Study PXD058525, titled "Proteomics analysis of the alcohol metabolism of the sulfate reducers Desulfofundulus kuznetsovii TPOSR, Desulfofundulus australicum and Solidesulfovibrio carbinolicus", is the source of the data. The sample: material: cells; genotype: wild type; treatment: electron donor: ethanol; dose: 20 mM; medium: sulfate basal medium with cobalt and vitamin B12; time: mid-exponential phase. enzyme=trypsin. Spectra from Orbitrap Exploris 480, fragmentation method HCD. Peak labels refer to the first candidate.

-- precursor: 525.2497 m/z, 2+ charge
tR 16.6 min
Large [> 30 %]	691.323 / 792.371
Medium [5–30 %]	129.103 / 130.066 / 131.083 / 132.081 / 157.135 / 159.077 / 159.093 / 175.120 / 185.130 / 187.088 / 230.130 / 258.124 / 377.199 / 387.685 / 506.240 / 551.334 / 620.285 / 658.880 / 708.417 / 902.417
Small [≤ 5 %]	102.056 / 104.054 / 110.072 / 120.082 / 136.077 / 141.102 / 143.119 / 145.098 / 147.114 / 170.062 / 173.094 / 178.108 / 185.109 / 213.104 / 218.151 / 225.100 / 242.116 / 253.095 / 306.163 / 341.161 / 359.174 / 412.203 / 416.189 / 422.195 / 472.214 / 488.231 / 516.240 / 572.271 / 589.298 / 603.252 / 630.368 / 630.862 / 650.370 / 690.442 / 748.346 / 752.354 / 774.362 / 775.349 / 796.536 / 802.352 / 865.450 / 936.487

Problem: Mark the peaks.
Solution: 102.056: Imm-E, 104.054: Imm-M, 145.098: TA-CO internal, 159.093: Imm-W, 173.094: TA internal, 175.120: y1, 230.130: a2, 258.124: b2, 306.163: y2, 341.161: b3-H2O, 359.174: b3, 377.199: y3, 387.685: y7-H2O 2+, 412.203: b4-H2O, 488.231: y4-H2O, 506.240: y4, 516.240: p-H2O 2+, 603.252: y5-NH3, 620.285: y5, 691.323: y6, 774.362: y7-H2O, 775.349: y7-NH3, 792.371: y7

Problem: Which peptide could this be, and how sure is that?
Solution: AWTANEAMR
Confidence in the match: very strong

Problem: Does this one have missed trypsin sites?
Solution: It has none.

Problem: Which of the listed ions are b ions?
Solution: b2 and b3.

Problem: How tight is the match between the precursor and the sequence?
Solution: +8.4 ppm, based on a calculated m/z of 525.2453.